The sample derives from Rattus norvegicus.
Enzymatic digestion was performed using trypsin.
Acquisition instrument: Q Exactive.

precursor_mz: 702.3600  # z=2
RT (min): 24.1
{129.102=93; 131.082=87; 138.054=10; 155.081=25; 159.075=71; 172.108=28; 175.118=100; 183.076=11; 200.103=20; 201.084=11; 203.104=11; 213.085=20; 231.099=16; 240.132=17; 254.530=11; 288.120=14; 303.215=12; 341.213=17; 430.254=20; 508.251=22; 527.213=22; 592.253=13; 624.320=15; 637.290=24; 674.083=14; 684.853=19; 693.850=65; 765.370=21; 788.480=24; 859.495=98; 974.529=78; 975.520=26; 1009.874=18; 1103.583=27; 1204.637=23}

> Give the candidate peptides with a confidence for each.
* QATEN[+0.9840]AKEEVKR (0.99)

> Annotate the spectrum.
y1 +R 175.12 | y2 +K 303.22 | y7 859.50 | y7(2+) 430.25 | y8 +N[+0.9840] 974.53 | y9 +E 1103.58 | y10 +T 1204.64 | b2 +QA 200.10 | b2-NH3 183.08 | b5-H2O 527.21 | a2 172.11 | parent-NH3(2+) 693.85 | internal TE-CO 203.10 | internal TE 231.10